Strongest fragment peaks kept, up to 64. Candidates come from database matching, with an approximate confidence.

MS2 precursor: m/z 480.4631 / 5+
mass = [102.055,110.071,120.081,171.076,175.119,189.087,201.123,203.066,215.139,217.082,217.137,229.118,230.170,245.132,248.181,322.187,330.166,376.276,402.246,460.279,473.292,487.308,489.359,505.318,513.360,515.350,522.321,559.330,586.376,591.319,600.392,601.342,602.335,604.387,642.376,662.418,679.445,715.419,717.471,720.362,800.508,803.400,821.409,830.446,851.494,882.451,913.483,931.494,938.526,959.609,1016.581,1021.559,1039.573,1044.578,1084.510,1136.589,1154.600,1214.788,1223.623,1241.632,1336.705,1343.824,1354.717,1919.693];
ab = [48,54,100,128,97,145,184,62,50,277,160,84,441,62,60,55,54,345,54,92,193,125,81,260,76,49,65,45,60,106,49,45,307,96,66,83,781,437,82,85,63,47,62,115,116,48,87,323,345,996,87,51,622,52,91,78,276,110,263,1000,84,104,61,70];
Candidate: TDLEK[+229.1629]DIISDTSGDFRK[+229.1629]
How sure: very strong
Alternative assignments: nothing close
Mods: a TMT 6/10/11-plex tag on K5 and a TMT 6/10/11-plex tag on K17 | Molecular formula: C98[13C]8H174N24[15N]2O36 | Monoisotopic mass: 2397.2793 Da | Error: -0.1 ppm | Bonds covered: 11 of 16 | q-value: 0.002 | Observed mass: 2397.279 Da | Stretches of unproven order: T1-D2, E4-D6, G13-D14, F15-R16
Peaks accounted for: 376.276 (y1) | 679.445 (y3) | 851.494 (y5) | 938.526 (y6) | 1039.573 (y7) | 1154.600 (y8) | 1241.632 (y9) | 1354.717 (y10) | 217.082 (b2) | 330.166 (b3) | 931.494 (b6) | 1044.578 (b7) | 515.350 (y2-17) | 662.418 (y3-17) | 1021.559 (y7-18) | 1136.589 (y8-18) | 1223.623 (y9-18) | 1336.705 (y10-18) | 913.483 (b6-18) | 189.087 (a2) | 1016.581 (a7) | 201.123 (internal IS) | 203.066 (internal SD) | 229.118 (internal DL) | 473.292 (internal K[+229.1629]D) | 487.308 (internal EK[+229.1629]) | 586.376 (internal K[+229.1629]DI) | 600.392 (internal LEK[+229.1629]) | 602.335 (internal EK[+229.1629]D) | 715.419 (internal DLEK[+229.1629]) | 102.055 (Imm-E) | 120.081 (Imm-F) | 230.170 (intact tag)

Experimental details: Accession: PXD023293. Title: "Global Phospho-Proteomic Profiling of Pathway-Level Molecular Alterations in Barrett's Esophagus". The material is from Homo sapiens. Enzyme used for proteolysis: trypsin. MS instrument: Q Exactive HF-X. Fragments with a clear isotope pattern were recalculated as singly charged ions.